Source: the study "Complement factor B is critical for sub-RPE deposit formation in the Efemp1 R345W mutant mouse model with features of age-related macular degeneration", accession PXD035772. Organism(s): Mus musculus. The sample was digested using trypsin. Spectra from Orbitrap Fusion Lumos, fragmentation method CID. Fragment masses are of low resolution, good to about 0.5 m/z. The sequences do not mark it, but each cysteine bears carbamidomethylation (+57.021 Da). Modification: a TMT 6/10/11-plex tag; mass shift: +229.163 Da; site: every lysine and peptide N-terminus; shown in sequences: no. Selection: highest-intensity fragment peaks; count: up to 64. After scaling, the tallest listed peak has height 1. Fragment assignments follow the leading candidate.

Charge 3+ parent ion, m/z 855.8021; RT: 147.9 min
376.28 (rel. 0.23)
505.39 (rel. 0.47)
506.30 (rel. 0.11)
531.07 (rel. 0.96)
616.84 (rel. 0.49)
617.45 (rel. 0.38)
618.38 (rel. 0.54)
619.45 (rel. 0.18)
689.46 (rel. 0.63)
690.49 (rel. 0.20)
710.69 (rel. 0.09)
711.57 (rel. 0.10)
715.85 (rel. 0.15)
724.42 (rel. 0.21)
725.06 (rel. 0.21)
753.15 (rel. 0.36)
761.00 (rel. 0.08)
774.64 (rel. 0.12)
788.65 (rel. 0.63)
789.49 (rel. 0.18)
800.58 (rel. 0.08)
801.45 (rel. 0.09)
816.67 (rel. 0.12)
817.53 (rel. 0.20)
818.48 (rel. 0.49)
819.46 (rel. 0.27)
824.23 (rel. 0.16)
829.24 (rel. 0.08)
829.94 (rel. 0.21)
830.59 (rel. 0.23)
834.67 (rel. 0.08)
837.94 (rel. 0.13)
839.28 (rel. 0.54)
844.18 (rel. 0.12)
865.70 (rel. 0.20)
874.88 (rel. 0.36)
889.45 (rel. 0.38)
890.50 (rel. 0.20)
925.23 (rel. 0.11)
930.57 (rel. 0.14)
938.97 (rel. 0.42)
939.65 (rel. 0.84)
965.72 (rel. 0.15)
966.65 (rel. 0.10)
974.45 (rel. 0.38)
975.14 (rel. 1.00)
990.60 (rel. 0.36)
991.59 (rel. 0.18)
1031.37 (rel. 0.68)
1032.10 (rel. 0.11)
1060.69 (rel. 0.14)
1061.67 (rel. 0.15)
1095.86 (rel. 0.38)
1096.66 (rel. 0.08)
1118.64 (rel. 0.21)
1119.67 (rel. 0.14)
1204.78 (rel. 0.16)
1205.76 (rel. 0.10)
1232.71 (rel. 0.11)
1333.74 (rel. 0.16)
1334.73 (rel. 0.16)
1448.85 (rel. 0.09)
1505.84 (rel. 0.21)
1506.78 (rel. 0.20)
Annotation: 531.07 b7^2, 1031.37 b18^2, 788.65 b13^2, 689.46 y4, 618.38 y3, 839.28 b14^2, 616.84 b9^2, 818.48 y5, 505.39 y2, 938.97 b16^2, 974.45 b17^2, 889.45 y6, 1095.86 b19^2, 874.88 b15^2, 753.15 b12^2, 990.60 y7, 819.46 y5 13C, 830.59 a5 or b14-17^2, 376.28 y1, 725.06 y12^2, 1118.64 y9, 1505.84 y13, 829.94 b14-18^2, 724.42 b11^2, 690.49 y4 13C, 890.50 y6 13C, 1506.78 y13 13C, 865.70 b15-18^2, 991.59 y7 13C, 619.45 y3 13C, 1333.74 y11, 1334.73 y11 13C, 1061.67 y8, 965.72 b17-18^2, 1119.67 y9 13C, 1060.69 b7, 1232.71 b9, 1032.10 y18-18^2, 506.30 y2 13C, 711.57 b4, 801.45 y5-17, 1448.85 y12, 800.58 y5-18
Rank 1: RVLLFSDGN(deam)SQGATAEAIEK
Posterior probability: 95%
Also possible: none
Elemental formula: C106[13C]8H187N27[15N]2O37; Error: -0.3 ppm; Cleavages seen: 13 of 19; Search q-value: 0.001; Source protein: Collagen alpha-1(VI) chain (Col6a1, Q04857); Protein positions: 935-954; Organism: Mus musculus; Residues the ladder does not order: R1-L4, F5-D7, S10-Q11